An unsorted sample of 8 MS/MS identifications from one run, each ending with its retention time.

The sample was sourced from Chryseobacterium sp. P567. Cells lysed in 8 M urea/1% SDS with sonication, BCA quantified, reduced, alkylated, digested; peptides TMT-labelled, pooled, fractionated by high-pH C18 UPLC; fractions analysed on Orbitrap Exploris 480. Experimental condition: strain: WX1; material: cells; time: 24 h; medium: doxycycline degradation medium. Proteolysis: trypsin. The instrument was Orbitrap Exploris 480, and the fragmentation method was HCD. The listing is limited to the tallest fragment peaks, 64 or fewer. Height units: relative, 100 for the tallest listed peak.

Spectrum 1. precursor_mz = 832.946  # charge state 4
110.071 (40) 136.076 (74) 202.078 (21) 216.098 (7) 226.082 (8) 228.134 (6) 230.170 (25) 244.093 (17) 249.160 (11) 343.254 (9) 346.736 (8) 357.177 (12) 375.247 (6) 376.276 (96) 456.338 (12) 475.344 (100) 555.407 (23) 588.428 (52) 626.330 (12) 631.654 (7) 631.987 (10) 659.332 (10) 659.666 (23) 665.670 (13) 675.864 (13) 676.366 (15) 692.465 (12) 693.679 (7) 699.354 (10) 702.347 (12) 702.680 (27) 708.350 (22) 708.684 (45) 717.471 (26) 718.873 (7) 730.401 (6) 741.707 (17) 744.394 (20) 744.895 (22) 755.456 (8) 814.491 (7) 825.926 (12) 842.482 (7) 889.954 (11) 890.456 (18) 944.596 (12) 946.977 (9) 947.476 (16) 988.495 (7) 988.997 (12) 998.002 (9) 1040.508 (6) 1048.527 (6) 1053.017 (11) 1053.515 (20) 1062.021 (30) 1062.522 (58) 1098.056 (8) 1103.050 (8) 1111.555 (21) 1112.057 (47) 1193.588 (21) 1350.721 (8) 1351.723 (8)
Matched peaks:
110.071,imm(H)
136.076,imm(Y)
216.098,internal-NT
226.082,internal-NE-H2O
228.134,internal-IN
230.170,whole tag
244.093,internal-NE
343.254,b1
346.736,b4^2+
357.177,internal-INE
375.247,b5^2+
376.276,y1
456.338,b2
475.344,y2
555.407,b3
588.428,y3
626.330,b10^2+
631.654,b15^3+
631.987,b15^3+ isotope
675.864,b11^2+
676.366,b11^2+ isotope
692.465,b4
708.350,b17^3+
708.684,b17^3+ isotope
717.471,y4
744.394,b12^2+
744.895,b12^2+ isotope
814.491,y5-NH3
825.926,b13^2+
889.954,b14^2+
890.456,b14^2+ isotope
944.596,y6
946.977,b15^2+
947.476,b15^2+ isotope
988.495,b16-H2O^2+
988.997,b16-H2O^2+ isotope
1053.017,b17-H2O^2+
1053.515,b17-NH3^2+
1062.021,b17^2+
1062.522,b17^2+ isotope
1103.050,b18-NH3^2+
1111.555,b18^2+
1112.057,b18^2+ isotope
1350.721,b11
1351.723,b11 isotope
Candidate: [TMT6plex]-LLVHGTGDDNVHYQNTEVYINELVK[TMT6plex]
Estimated confidence: secure
Eluted at 36.8 min

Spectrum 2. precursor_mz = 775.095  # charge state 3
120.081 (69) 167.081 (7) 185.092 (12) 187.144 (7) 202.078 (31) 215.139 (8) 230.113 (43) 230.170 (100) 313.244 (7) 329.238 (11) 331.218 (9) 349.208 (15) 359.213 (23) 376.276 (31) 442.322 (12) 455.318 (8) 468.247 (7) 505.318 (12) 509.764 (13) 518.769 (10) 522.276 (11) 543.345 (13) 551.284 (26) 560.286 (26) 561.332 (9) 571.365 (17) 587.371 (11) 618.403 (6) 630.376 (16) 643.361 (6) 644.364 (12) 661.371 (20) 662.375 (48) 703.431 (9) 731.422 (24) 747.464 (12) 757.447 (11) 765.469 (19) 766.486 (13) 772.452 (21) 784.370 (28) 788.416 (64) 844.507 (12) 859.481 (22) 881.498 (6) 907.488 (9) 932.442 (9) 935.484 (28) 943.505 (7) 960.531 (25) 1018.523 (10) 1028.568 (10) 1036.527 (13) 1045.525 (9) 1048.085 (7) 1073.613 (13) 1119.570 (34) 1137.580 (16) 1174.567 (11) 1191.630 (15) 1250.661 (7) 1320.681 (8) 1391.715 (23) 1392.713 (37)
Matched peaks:
120.081,imm(F)
230.113,y2
230.170,whole tag
329.238,b1
442.322,b2
543.345,internal-GQK[TMT6plex]
571.365,b3
587.371,y3
630.376,internal-SGQK[TMT6plex]
772.452,y5
788.416,b5
859.481,y6
907.488,a6
935.484,b6
943.505,y7-NH3
960.531,y7
1018.523,b7-H2O
1036.527,b7
1073.613,y8
1119.570,b8-H2O
1137.580,b8
1250.661,b9
Candidate: [TMT6plex]-VIEC[Carbamidomethyl]GFTTILTSGQK[TMT6plex]PN
Estimated confidence: secure
Eluted at 40.8 min

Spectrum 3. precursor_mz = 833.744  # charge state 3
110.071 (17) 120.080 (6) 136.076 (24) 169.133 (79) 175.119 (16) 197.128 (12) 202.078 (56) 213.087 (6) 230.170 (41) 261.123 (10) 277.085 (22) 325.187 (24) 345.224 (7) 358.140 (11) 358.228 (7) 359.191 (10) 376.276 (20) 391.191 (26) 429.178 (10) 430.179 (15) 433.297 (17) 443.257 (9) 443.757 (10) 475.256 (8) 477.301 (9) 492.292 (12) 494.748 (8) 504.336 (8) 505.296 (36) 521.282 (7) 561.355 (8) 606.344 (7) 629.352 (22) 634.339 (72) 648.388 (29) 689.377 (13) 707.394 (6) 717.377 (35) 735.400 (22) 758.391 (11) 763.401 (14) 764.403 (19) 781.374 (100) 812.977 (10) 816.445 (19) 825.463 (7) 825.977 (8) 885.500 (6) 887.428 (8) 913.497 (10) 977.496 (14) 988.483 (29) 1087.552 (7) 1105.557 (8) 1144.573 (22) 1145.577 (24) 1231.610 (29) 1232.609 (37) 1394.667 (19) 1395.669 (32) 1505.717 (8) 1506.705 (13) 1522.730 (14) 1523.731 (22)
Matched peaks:
110.071,imm(H)
120.080,imm(F)
136.076,imm(Y)
169.133,internal-PV-CO
175.119,y1
197.128,internal-PV
230.170,whole tag
277.085,internal-EM[Oxidation]
325.187,internal-PVQ
345.224,y3
358.228,b2
477.301,a3
492.292,y4
494.748,y8^2+
505.296,b3
606.344,a4
629.352,y5
634.339,b4
717.377,b5-CH4SO
758.391,y6
781.374,b5
887.428,y7
913.497,b7-CH4SO
977.496,b7
988.483,y8
1087.552,y9
1105.557,b8
1144.573,y10
1145.577,y10 isotope
1231.610,y11
1232.609,y11 isotope
1394.667,y12
1395.669,y12 isotope
1522.730,y13
1523.731,y13 isotope
Candidate: [TMT6plex]-AGFEM[Oxidation]PVQYSGVTEEHFAVR
Estimated confidence: secure
Eluted at 31.5 min

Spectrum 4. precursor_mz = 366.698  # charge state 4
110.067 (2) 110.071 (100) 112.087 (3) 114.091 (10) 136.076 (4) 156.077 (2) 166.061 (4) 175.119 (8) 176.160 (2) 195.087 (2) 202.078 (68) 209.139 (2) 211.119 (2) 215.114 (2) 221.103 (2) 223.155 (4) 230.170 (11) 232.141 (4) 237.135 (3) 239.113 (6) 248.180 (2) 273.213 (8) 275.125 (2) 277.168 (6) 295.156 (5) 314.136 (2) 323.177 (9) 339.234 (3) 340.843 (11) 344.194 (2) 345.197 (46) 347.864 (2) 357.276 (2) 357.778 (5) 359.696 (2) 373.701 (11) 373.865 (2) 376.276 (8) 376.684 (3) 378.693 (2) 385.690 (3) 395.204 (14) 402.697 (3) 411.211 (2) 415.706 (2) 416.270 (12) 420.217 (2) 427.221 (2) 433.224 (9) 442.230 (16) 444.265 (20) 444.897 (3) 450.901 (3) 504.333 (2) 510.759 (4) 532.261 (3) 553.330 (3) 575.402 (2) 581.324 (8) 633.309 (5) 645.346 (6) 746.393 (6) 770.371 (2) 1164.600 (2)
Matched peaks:
110.071,imm(H)
112.087,imm(R-NH3)
114.091,y1-H2O
136.076,imm(Y)
209.139,internal-VH-CO
211.119,internal-HT-CO
221.103,internal-HT-H2O
230.170,whole tag
237.135,internal-VH
239.113,internal-HT
275.125,internal-HH
295.156,y7^3+
323.177,y5^2+
340.843,y8^3+
345.197,b1
359.696,b4^2+
373.701,y6^2+
373.865,y9^3+
416.270,a2
433.224,y7-H2O^2+
442.230,y7^2+
444.265,b2
444.897,b9^3+
510.759,y8^2+
553.330,a3
581.324,b3
645.346,y5
746.393,y6
Candidate: [TMT6plex]-DVHHTHYGRI
Estimated confidence: secure
Eluted at 8.9 min

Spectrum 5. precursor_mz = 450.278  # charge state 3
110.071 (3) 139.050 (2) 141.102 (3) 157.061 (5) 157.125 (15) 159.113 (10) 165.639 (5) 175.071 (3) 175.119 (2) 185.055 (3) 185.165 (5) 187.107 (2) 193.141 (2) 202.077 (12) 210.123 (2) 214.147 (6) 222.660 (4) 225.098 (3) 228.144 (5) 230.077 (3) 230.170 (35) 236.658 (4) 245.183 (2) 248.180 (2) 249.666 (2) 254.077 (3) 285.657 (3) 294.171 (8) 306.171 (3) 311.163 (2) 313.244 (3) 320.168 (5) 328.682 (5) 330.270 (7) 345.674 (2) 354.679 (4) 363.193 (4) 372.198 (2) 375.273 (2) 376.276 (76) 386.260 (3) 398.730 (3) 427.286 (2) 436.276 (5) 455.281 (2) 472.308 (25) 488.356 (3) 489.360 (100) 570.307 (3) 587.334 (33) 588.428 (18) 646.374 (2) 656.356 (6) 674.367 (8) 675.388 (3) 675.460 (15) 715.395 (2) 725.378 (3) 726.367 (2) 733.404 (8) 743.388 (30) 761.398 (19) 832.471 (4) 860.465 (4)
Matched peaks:
159.113,internal-SV-CO
187.107,internal-SV
214.147,b2-H2O^2+
230.077,internal-ND
230.170,whole tag
245.183,y2^2+
328.682,b4-H2O^2+
372.198,b5-H2O^2+
376.276,y1
427.286,b2-H2O
472.308,internal-K[TMT6plex]N
489.360,y2
587.334,internal-K[TMT6plex]ND
588.428,y3
646.374,a4
656.356,b4-H2O
674.367,b4
675.460,y4
733.404,a5
743.388,b5-H2O
761.398,b5
832.471,a6
860.465,b6
Candidate: SK[TMT6plex]NDSVLK[TMT6plex]
Estimated confidence: probable
Eluted at 14.6 min

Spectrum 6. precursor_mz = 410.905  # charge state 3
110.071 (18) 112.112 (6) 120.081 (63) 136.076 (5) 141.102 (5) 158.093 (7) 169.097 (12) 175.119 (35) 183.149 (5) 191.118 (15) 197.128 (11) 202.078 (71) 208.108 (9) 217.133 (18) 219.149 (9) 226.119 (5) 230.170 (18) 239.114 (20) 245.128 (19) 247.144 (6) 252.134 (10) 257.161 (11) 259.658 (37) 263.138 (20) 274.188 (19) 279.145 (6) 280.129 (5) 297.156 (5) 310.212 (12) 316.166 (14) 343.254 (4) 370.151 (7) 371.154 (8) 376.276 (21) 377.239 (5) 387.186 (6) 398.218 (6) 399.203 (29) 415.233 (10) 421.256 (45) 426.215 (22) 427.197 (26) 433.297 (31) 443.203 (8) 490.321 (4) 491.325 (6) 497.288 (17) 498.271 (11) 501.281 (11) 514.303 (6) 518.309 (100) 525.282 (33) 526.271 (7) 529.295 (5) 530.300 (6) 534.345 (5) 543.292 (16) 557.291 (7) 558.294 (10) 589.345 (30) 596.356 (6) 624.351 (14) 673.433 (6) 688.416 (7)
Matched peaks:
120.081,imm(F)
141.102,internal-PA-CO
158.093,y1-NH3
169.097,internal-PA
175.119,y1
208.108,b2-H2O
217.133,internal-PF-CO
219.149,internal-FV-CO
226.119,b2
245.128,internal-PF
247.144,internal-FV
257.161,y2-NH3
259.658,y4^2+
274.188,y2
279.145,b3-H2O
280.129,b3-NH3
297.156,b3
316.166,internal-PAF
415.233,internal-PAFV
421.256,y3
426.215,b4-H2O
427.197,b4-NH3
501.281,y4-NH3
514.303,internal-PAFVV
518.309,y4
525.282,b5-H2O
526.271,b5-NH3
543.292,b5
589.345,y5
624.351,b6-H2O
688.416,y6
Candidate: QPAFVVAPFVR
Estimated confidence: secure
Eluted at 35.9 min

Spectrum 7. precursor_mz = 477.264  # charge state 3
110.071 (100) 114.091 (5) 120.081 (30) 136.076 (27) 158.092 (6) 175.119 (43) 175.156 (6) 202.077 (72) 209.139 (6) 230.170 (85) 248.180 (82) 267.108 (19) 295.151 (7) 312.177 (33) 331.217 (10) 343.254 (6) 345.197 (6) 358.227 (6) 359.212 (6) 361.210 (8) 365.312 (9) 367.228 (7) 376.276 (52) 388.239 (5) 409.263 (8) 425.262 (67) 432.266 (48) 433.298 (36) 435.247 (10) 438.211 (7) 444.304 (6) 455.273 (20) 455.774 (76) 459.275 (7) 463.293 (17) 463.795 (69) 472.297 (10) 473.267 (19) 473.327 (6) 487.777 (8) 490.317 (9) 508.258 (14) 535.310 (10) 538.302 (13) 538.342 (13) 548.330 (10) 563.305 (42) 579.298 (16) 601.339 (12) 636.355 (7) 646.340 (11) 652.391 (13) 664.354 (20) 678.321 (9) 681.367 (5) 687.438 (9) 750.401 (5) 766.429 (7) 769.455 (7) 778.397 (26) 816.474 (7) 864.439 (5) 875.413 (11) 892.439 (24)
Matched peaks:
110.071,imm(H)
158.092,y1-NH3
175.119,y1
230.170,whole tag
295.151,y2-NH3
312.177,y2
331.217,b1
425.262,y3
432.266,b2
535.310,a3
538.342,y4
563.305,b3
636.355,a4
646.340,b4-H2O
652.391,y5
664.354,b4
750.401,a5
766.429,y6
778.397,b5
864.439,a6
875.413,b6-NH3
892.439,b6
Candidate: [TMT6plex]-TTMTNNIIHR
Estimated confidence: secure
Eluted at 19.7 min

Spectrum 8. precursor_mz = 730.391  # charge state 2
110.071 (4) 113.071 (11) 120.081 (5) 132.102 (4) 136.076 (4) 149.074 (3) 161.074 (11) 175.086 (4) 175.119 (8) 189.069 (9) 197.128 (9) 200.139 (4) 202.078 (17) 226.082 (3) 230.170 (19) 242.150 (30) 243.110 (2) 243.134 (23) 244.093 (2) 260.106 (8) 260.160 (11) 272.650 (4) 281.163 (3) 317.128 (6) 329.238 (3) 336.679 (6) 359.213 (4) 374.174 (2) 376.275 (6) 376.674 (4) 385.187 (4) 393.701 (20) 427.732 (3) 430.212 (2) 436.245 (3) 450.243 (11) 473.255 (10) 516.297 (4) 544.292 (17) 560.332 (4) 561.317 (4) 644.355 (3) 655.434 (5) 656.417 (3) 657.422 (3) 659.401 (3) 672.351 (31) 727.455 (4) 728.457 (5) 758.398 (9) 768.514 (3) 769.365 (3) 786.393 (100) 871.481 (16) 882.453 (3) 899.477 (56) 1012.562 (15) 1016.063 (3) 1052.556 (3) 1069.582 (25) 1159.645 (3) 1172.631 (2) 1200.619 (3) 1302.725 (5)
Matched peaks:
132.102,y1
161.074,internal-GM-CO
189.069,internal-GM
230.170,whole tag
242.150,y2-H2O
243.110,internal-QN
243.134,y2-NH3
260.106,internal-MQ
260.160,y2
317.128,internal-GMQ
359.213,b1
374.174,y3-NH3
430.212,y4-H2O
473.255,b2
516.297,a3
544.292,b3
644.355,a4
672.351,b4
758.398,a5
769.365,b5-NH3
786.393,b5
871.481,a6
882.453,b6-NH3
899.477,b6
1012.562,b7
1052.556,b8-NH3
1069.582,b8
1172.631,a9
1200.619,b9
Candidate: [TMT6plex]-ENAQNIIGMQL
Estimated confidence: secure
Eluted at 38.1 min